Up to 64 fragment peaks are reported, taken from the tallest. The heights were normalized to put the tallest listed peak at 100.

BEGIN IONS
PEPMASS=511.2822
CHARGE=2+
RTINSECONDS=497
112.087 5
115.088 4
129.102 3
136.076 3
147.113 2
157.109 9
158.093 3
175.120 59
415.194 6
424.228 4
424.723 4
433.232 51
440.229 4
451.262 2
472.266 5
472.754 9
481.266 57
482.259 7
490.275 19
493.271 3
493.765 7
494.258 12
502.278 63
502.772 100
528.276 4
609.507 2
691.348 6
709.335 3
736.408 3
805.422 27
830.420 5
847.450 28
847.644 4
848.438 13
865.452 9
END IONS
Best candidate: REEIYRR (95%)
Modifications: none
Formula: C43H72N16O13
Theoretical neutral mass: 1020.5465 Da
Precursor mass error: +3.3 ppm
Order not fixed by the main ion series: none
Fragment ions:
R-17 immonium: 112.087
Y immonium: 136.076
y_1-18: 157.109
y_1-17: 158.093
y_1: 175.120
b_3: 415.194
b_6^2: 424.228
y_6-17^2: 424.723
y_6^2: 433.232
prec-18^2: 502.278
prec-17^2: 502.772
b_4: 528.276
b_5: 691.348
y_5: 736.408
b_6-17: 830.420
b_6: 847.450
y_6-17: 848.438
y_6: 865.452

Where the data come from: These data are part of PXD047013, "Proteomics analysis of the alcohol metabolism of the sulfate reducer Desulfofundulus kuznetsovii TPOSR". Source species: Desulfofundulus sp. TPOSR. Protein cleavage by trypsin. MS instrument: Orbitrap Exploris 480 | fragmentation: HCD.